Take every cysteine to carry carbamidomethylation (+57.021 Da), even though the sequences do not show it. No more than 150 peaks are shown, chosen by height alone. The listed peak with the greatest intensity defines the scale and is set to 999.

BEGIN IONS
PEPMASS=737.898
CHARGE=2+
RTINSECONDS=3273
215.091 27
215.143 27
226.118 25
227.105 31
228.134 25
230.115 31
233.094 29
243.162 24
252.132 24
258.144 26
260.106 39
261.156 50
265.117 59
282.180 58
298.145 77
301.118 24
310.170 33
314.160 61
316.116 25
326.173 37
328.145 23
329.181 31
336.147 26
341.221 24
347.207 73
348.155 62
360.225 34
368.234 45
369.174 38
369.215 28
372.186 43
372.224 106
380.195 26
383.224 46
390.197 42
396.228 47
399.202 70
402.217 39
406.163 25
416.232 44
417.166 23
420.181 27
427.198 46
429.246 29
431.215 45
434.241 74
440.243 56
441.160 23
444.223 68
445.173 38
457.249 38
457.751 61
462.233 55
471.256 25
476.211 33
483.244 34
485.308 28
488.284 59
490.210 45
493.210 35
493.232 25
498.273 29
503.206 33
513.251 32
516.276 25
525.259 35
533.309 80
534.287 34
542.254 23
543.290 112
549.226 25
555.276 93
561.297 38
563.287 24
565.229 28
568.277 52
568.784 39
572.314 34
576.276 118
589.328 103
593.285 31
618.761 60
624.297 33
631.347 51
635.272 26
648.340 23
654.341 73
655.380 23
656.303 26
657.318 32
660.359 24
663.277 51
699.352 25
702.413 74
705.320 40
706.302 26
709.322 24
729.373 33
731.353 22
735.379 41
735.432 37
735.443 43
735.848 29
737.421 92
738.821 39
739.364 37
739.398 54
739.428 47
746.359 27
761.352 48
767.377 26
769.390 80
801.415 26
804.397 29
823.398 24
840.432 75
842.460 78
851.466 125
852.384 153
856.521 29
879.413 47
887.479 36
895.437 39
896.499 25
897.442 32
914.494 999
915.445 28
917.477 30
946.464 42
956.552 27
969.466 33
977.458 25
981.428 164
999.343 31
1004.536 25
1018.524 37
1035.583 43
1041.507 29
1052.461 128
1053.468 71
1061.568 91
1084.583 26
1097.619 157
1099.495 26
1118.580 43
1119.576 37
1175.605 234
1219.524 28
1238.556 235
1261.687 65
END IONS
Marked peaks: [(914.494, "y9"), (1175.605, "y12"), (543.290, "b6-H2O"), (589.328, "y6"), (555.276, "int. PDLTGA"), (1061.568, "y10"), (533.309, "a6"), (702.413, "y7"), (457.751, "y9 2+"), (488.284, "y5"), (282.180, "b3-H2O"), (261.156, "y2"), (396.228, "b5-H2O"), (1118.580, "y11"), (561.297, "b6"), (326.173, "int. PDL"), (1119.576, "y11 M+1"), (360.225, "y3"), (572.314, "y6-NH3"), (729.373, "precursor-NH3 2+"), (329.181, "int. TGAV"), (230.115, "int. TGA"), (258.144, "int. SLG"), (471.256, "y5-NH3"), (228.134, "int. LGG"), (896.499, "y9-H2O")]
Best hit: VSLGGFPDLTGAVNK (confidence 99%)
PTMs: none | Molecular formula: C66H107N17O21 | Calculated mass: 1473.7827 Da | Share of listed intensity explained: 31% | Bond coverage: 9 of 14 | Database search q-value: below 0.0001 | Stretches of unproven order: V1-L3, P7-D8, G11-A12, N14-K15

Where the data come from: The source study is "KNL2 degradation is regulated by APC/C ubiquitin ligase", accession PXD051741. The biological source of the sample is Arabidopsis thaliana. Protein cleavage by trypsin. The experiment used maXis as its mass spectrometer.